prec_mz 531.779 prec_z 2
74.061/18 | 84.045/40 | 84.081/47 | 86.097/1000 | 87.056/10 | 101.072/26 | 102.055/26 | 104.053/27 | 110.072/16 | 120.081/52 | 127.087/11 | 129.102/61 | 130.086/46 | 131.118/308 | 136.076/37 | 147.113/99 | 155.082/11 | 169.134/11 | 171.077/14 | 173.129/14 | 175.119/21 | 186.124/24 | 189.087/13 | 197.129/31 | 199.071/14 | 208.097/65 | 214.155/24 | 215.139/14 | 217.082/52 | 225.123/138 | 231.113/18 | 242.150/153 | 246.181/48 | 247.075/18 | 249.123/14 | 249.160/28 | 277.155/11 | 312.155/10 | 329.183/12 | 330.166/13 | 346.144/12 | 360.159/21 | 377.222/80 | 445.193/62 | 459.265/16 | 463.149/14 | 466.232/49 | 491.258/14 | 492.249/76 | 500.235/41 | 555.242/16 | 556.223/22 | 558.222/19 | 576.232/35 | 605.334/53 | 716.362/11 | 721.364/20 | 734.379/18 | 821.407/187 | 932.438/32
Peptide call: LQSEIDMVK
Conf.: 99%
Molecular formula: C45H79N11O16S
Share of listed intensity explained: 73%
Bonds covered: 7 of 8
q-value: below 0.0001
Stretches of unproven order: L1-Q2
Assignments:
84.045	immonium E-H2O
84.081	immonium K-NH3
86.097	immonium L/I
101.072	immonium Q
102.055	immonium E
104.053	immonium M
129.102	y1-H2O
130.086	y1-NH3
147.113	y1
189.087	internal-SE-CO
199.071	internal-SE-H2O
214.155	a2
217.082	internal-SE
225.123	b2-NH3
242.150	b2
246.181	y2
247.075	internal-DM
312.155	b3-NH3
329.183	b3
330.166	internal-SEI
346.144	internal-DMV
360.159	internal-IDM
377.222	y3
445.193	internal-SEID
466.232	y8-H2O++
492.249	y4
605.334	y5
716.362	y6-H2O
734.379	y6
821.407	y7
932.438	y8-NH3

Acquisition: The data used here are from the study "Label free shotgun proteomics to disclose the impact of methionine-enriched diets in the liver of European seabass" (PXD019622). Sample organism: Dicentrarchus labrax. European seabass juveniles were fed plant-based diets with four dietary methionine levels (0.77%, 1%, 1.36% and 1.66% w/w; 1% is the reference diet) for 85 days in triplicate tanks. Liver proteomes of three fish per tank (nine per diet) were compared by label-free shotgun proteomics to assess the hepatic response to methionine supplementation. Sample details: material: liver; time: 85 days of feeding. Protease: trypsin. The peptides were measured on Q Exactive.